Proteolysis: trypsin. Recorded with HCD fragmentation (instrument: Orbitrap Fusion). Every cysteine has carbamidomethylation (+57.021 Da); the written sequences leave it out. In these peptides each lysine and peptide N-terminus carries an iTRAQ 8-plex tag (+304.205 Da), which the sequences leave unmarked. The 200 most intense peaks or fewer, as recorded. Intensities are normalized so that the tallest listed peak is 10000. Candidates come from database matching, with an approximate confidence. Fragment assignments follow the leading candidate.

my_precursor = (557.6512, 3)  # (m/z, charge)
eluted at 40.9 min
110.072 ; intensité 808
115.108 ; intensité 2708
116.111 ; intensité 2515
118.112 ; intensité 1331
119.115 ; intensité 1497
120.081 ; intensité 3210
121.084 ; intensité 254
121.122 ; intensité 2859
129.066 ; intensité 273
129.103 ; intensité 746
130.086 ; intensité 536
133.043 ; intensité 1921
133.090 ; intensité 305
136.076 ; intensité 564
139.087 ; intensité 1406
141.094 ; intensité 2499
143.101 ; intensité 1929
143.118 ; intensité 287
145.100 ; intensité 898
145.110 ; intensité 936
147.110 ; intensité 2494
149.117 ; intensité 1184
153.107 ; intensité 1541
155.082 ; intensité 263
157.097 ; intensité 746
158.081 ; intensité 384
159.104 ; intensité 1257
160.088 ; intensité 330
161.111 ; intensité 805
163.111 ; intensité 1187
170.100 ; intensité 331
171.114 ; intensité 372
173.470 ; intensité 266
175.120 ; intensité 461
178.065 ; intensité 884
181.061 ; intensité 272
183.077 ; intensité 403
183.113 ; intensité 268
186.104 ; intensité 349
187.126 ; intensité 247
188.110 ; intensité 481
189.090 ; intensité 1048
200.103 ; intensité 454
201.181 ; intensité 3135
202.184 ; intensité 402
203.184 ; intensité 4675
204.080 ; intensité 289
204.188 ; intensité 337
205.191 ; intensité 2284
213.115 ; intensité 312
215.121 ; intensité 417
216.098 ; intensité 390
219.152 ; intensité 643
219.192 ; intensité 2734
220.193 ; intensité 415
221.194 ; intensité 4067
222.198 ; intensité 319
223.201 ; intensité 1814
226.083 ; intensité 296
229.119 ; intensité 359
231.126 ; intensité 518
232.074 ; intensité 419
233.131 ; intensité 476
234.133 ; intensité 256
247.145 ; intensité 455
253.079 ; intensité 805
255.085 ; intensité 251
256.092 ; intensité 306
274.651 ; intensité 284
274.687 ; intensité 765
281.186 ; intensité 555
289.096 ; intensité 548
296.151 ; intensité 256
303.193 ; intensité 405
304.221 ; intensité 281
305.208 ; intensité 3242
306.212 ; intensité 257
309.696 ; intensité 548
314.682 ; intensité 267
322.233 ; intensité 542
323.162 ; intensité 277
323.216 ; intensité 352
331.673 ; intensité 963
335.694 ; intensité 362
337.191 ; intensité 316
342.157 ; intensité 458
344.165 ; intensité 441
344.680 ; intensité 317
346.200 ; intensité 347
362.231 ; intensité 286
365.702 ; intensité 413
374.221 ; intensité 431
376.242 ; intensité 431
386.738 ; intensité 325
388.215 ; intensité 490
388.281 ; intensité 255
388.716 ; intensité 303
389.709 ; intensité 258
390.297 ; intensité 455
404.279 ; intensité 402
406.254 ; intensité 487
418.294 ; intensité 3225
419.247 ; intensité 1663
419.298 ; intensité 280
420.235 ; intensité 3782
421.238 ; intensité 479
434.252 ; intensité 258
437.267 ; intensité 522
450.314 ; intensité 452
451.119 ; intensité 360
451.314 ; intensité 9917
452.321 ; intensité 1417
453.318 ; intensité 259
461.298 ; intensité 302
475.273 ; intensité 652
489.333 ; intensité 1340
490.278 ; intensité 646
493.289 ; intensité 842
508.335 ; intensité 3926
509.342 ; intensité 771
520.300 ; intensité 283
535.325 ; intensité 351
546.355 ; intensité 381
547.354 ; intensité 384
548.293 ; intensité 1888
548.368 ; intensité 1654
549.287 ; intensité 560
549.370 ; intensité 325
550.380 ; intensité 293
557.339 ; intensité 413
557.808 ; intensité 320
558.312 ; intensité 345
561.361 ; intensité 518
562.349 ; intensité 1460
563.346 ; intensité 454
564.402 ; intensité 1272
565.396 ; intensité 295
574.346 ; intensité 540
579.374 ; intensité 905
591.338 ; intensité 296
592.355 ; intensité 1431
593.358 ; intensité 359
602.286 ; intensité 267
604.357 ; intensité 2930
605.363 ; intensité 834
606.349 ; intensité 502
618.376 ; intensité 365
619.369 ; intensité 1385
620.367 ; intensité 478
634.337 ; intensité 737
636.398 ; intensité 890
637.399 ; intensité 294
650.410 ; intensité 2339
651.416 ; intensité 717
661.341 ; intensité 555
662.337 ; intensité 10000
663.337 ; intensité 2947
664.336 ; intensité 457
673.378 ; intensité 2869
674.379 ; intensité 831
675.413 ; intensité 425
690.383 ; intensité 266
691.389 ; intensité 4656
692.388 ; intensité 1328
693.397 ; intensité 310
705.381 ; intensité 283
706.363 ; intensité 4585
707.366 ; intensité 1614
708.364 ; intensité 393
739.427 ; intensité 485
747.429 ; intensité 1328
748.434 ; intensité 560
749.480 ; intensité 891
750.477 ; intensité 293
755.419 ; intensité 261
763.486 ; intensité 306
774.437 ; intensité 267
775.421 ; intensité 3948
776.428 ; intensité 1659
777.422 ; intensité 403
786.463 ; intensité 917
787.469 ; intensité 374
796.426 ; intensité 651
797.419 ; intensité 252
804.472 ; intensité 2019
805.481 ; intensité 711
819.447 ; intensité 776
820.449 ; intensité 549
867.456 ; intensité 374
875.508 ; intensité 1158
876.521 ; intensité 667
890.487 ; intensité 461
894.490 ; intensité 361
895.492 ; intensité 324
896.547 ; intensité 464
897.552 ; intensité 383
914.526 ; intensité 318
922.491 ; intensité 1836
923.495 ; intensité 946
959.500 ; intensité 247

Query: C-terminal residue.
The residue is lysine (K).

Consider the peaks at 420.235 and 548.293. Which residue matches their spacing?
For a gap of 128.058, the match is glutamine (Q), with residue mass 128.059.

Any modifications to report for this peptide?
None.

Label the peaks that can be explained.
* 662.337 = b(3)
* 451.314 = y(1)
* 775.421 = b(4)
* 420.235 = b(1)
* 663.337 = b(3) 13C
* 121.122 = tag reporter
* 115.108 = tag reporter
* 116.111 = tag reporter
* 650.410 = y(3)
* 548.293 = b(2)
* 922.491 = b(5)
* 776.428 = b(4) 13C
* 119.115 = tag reporter
* 452.321 = y(1) 13C
* 118.112 = tag reporter
* 747.429 = a(4)
* 923.495 = b(5) 13C
* 579.374 = y(2)
* 749.480 = y(4)
* 634.337 = a(3)
* 651.416 = y(3) 13C
* 748.434 = a(4) 13C
* 561.361 = y(2)-H2O
* 421.238 = b(1) 13C
* 896.547 = y(5)
* 664.336 = b(3) 13C2
* 897.552 = y(5) 13C
* 894.490 = a(5)
* 895.492 = a(5) 13C
* 750.477 = y(4) 13C
* 520.300 = a(2)

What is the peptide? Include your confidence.
DQNIFVAQK (90%)
Further peaks fit a co-eluting peptide: NATDIASQIK, 3+, precursor 556.99. Ions: y(2) 564.402, b(3) 591.338, b(4) 706.363, b(5) 819.447, b(6) 890.487